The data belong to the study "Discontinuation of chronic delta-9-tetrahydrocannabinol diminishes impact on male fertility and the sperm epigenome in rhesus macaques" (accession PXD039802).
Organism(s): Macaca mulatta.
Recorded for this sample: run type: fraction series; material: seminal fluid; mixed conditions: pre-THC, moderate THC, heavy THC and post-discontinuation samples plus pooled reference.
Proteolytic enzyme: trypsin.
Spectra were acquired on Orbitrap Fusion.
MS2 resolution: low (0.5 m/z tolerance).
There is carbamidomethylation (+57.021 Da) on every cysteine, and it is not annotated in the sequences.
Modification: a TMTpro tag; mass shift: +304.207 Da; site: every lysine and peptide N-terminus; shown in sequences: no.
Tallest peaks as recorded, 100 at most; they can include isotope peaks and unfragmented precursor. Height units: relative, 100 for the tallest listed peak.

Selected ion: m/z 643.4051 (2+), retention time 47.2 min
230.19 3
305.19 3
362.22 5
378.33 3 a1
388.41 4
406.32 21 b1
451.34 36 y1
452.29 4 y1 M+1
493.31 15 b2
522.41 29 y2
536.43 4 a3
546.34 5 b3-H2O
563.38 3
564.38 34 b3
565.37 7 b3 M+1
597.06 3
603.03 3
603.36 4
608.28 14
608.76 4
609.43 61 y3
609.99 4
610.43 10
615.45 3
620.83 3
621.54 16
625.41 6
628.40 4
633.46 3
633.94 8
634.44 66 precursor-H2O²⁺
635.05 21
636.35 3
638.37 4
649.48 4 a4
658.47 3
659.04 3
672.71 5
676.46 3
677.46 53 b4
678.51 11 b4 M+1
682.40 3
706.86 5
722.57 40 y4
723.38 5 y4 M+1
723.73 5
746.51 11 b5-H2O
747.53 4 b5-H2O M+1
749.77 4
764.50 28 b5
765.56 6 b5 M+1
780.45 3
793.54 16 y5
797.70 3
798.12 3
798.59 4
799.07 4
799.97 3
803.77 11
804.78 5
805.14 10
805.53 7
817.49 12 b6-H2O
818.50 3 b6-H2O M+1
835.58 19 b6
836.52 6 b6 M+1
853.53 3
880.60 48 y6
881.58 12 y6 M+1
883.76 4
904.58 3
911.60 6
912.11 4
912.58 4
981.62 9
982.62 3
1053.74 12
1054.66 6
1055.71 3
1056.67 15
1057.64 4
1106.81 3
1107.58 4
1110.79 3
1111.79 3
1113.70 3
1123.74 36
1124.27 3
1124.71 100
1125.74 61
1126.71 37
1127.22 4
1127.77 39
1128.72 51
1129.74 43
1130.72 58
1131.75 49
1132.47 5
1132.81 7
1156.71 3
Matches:
#1 TSALSAK (near certain)
Theoretical neutral mass: 1284.7898 Da
Explained intensity: 41%
Bonds covered: 6 of 6
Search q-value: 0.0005
Neutral mass: 1284.796 Da